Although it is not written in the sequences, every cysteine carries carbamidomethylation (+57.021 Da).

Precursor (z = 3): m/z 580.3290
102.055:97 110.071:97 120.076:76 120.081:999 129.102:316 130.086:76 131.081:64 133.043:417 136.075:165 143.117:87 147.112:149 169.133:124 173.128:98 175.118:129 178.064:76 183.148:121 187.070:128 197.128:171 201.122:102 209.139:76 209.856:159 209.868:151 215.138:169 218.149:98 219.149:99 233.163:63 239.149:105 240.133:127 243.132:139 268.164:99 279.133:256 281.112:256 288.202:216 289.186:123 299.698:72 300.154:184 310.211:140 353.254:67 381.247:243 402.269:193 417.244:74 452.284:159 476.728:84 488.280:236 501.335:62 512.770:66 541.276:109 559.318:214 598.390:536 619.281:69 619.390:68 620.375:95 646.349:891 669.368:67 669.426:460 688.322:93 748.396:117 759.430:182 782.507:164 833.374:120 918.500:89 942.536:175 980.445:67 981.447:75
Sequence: QKPIGLCCIAPVLAAK
Confidence in the match: 99%
Close rivals: none
Modifications: only the fixed ones
Chemical formula: C77H135N21O20S2
Calculated monoisotopic mass: 1737.9634 Da
Precursor mass error: +1.0 ppm
Bonds covered: 9 of 15
Protein match: ES1 protein homolog, mitochondrial-like (LOC116292009, A0A6P8HR42)
Neutral mass: 1737.965 Da
Order taken from the database: Q1-C7
Peak assignments: {"120.081": "b2-H2O++", "129.102": "y1-H2O+", "130.086": "y1-NH3+", "133.043": "immonium C(cam)", "147.112": "y1+", "201.122": "y2-NH3+", "218.149": "y2+", "239.149": "b2-H2O+", "240.133": "b2-NH3+", "268.164": "int PIG", "289.186": "y3+", "299.698": "y6++", "310.211": "int PVL", "381.247": "int PIGL", "402.269": "y4+", "452.284": "int PVLAA", "501.335": "y5+", "541.276": "int PIGLC", "598.390": "y6+", "619.390": "b6-H2O+", "620.375": "b6-NH3+", "669.426": "y7+", "782.507": "y8+", "942.536": "y9+"}

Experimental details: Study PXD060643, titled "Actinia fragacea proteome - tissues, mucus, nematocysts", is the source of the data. Species of origin: Actinia fragacea. Sample details: extract: SDT buffer protein extract, trypsin digest. Cleaved with trypsin. Acquisition was done on Q Exactive HF.